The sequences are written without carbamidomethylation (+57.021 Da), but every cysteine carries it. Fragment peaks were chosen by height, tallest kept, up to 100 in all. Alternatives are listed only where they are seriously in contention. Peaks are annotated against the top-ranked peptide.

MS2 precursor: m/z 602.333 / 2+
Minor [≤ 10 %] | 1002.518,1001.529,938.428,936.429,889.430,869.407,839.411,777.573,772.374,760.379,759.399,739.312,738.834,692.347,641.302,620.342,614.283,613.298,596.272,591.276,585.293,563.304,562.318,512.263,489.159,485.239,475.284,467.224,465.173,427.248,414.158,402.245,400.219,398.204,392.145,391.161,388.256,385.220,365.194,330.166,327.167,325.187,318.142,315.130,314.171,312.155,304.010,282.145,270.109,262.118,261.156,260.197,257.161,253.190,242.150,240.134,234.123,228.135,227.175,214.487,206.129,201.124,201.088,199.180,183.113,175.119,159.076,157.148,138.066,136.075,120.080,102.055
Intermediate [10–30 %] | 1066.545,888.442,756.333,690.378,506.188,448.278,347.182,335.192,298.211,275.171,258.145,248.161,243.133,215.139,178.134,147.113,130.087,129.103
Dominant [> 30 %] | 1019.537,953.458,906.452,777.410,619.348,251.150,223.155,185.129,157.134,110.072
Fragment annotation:
y1	147.113
y2	275.171
y3	388.256
y4	475.284
y5	562.318
y6	619.348
y7	690.378
y8	777.410
y9	906.452
y10	1019.537
b2	185.129
b3	298.211
b4	427.248
y1-H2O	129.103
y1-NH3	130.087
y2-H2O	257.161
y2-NH3	258.145
y8-H2O	759.399
y8-NH3	760.379
y9-H2O	888.442
y9-NH3	889.430
y10-H2O	1001.529
y10-NH3	1002.518
a2	157.134
int. SA	159.076
int. SL-H2O	183.113
int. IL-CO	199.180
int. SL	201.124
int. LE-CO	215.139
int. IL	227.175
int. LQ	242.150
int. LE	243.133
int. LES-H2O	312.155
int. LES	330.166
immonium E	102.055
Ranking:
  AILESAGSSLQK 99%
Modifications: none
Molecular formula: C51H90N14O19
Calculated mass: 1202.6507 Da
Bond coverage: 10 of 11
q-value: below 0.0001
Source protein: Endoribonuclease L-PSP (HCBAA847_0888, A0AAI8QFZ6)
Position in protein: 61-72
Taxon: Helicobacter cinaedi
Precursor neutral mass: 1202.651 Da
Probably co-isolated: HINFEDISTK/2 at m/z 602.30, with y2 248.161, b2 251.150, y3 335.192, b3 365.194, y4 448.278, b4 512.263, y5 563.304, b5 641.302, y6 692.347, b6 756.333, y7 839.411, y8 953.458, y9 1066.545

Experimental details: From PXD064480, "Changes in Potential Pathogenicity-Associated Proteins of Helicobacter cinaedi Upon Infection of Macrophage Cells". The sample under study is from Helicobacter cinaedi CCUG 18818 = ATCC BAA-847. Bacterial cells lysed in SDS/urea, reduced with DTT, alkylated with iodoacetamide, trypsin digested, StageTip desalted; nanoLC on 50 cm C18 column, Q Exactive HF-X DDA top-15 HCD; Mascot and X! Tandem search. Sample conditions: strain: ATCC BAA-847. Proteins were digested with trypsin.